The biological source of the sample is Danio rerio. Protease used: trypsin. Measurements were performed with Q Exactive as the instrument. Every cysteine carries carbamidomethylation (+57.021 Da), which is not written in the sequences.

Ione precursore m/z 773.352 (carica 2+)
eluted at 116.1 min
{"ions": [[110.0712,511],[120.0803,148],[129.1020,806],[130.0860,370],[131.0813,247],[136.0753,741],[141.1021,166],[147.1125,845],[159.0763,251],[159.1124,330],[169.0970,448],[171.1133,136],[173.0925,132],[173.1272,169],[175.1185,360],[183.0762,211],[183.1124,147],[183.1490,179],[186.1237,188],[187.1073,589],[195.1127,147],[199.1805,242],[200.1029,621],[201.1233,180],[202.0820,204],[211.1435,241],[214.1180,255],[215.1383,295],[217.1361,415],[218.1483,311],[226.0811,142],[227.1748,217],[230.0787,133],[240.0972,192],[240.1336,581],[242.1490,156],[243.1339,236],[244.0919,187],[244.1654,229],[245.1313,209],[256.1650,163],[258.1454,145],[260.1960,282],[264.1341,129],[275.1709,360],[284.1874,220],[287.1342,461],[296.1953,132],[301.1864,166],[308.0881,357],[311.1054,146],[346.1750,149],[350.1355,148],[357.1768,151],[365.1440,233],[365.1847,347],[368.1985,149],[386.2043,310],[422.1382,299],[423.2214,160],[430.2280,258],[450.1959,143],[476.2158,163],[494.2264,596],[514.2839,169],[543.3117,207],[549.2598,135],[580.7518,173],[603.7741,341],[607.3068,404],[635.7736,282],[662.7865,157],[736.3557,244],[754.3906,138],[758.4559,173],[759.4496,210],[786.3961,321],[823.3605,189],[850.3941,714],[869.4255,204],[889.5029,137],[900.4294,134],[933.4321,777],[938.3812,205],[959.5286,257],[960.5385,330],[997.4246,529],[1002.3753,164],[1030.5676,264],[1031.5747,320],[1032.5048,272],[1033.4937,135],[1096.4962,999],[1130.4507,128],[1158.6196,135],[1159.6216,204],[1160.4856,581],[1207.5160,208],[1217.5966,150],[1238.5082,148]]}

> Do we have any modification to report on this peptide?
The answer is yes: oxidation on M6 and oxidation on M11.

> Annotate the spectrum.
{"147.1125": "y1", "218.1483": "y2", "365.1847": "y3", "494.2264": "y4", "607.3068": "y5", "736.3557": "y6", "850.3941": "y7", "997.4246": "y8", "1160.4856": "y9", "580.7518": "y9^2", "187.1073": "b2", "258.1454": "b3", "386.2043": "b4", "549.2598": "b5", "129.1020": "y1-H2O", "130.0860": "y1-NH3", "201.1233": "y2-NH3", "301.1864": "y3-CH4SO", "430.2280": "y4-CH4SO", "476.2158": "y4-H2O", "543.3117": "y5-CH4SO", "786.3961": "y7-CH4SO", "933.4321": "y8-CH4SO", "1096.4962": "y9-CH4SO", "635.7736": "y10-H2O^2", "169.0970": "b2-H2O", "240.1336": "b3-H2O", "368.1985": "b4-H2O", "159.1124": "a2", "287.1342": "int(SAQ)", "357.1768": "int(NEI)", "450.1959": "int(SAQY)", "136.0753": "imm(Y)"}

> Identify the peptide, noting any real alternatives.
VSAQYM[Oxidation]NEIEM[Oxidation]AK 0.99